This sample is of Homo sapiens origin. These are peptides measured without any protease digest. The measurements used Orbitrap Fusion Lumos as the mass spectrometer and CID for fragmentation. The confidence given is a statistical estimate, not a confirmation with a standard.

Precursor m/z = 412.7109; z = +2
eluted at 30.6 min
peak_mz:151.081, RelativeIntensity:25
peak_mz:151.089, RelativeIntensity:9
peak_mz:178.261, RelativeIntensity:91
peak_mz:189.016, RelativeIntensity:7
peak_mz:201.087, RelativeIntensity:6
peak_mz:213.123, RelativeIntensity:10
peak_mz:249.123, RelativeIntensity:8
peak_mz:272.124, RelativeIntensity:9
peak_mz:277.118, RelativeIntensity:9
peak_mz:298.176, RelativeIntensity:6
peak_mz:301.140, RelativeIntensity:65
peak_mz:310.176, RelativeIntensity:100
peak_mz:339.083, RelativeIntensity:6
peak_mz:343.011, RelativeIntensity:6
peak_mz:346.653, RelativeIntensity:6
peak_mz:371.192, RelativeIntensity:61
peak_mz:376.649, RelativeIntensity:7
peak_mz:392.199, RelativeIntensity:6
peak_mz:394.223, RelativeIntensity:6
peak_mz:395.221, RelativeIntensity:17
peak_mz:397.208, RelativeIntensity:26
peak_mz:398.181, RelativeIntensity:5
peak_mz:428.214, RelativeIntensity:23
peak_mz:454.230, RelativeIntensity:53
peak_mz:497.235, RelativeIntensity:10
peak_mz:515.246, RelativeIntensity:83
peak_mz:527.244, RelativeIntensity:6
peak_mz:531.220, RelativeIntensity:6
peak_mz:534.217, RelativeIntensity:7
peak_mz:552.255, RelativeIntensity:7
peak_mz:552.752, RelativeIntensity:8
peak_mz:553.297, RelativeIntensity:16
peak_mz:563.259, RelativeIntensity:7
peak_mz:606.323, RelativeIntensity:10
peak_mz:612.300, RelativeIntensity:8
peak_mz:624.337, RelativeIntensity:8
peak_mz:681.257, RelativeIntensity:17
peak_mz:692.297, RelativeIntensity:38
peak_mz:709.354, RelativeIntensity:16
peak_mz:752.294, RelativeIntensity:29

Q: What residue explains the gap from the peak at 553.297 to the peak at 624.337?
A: Spacing 71.040 -> alanine (A), residue mass 71.037.

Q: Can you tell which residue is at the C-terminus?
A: That is proline (P).

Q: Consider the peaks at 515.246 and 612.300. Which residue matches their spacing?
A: Taking the difference yields 97.054, in agreement with proline (P), residue mass 97.053.

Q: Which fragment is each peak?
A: y2 213.123, y3 310.176, y4 397.208, y5 454.230, y6 553.297, y7 624.337, b2 201.087, b3 272.124, b4 371.192, b5 428.214, b6 515.246, b7 612.300, b8 709.354, y7-H2O 606.323, b6-H2O 497.235

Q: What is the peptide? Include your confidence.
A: AEAVGSPPP
Match confidence: very strong, 99%

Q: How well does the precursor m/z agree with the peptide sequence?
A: The calculated m/z comes out at 412.7111, for an error of -0.4 ppm.